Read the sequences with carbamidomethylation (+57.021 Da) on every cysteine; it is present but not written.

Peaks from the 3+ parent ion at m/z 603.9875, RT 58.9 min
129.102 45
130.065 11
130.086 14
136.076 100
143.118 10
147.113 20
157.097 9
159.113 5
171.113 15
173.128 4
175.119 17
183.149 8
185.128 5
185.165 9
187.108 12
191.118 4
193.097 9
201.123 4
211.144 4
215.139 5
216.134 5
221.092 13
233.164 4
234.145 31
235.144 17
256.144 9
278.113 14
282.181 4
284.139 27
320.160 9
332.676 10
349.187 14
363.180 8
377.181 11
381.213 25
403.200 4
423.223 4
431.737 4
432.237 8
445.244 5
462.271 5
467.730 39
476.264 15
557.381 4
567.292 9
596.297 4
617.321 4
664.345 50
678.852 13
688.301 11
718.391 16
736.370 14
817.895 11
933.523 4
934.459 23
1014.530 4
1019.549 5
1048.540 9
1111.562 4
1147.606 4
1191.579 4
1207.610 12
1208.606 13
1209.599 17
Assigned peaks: 147.113 is y1, 234.145 is y2, 381.213 is y3, 567.292 is y4, 664.345 is y5, 332.676 is y5²⁺, 1207.610 is y10, 171.113 is b2, 934.459 is b9, 129.102 is y1-H2O, 130.086 is y1-NH3, 216.134 is y2-H2O, 143.118 is a2, 278.113 is int GYG, 320.160 is int YGV, 377.181 is int GYGV, 136.076 is imm(Y), 1208.606 is y10+i, 1209.599 is y10+2i
Assignment: LGYGVLPPDLVPWFSK and a sodium ion in place of a proton (+21.982 Da), position not fixed by the fragments
Posterior probability: 90%
Protein's organism: Coprothermobacter proteolyticus; Measured neutral mass: 1808.941 Da

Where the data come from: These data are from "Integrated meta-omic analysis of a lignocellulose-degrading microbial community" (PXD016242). Sample details: organism: SEM1b microbial consortium (Ruminiclostridium thermocellum, Coprothermobacter proteolyticus, Methanothermobacter thermautotrophicus and others); material: cells from culture; medium: spruce cellulose medium; time: 13 h. Digest: trypsin. The measurements used Q Exactive as the mass spectrometer and HCD for fragmentation.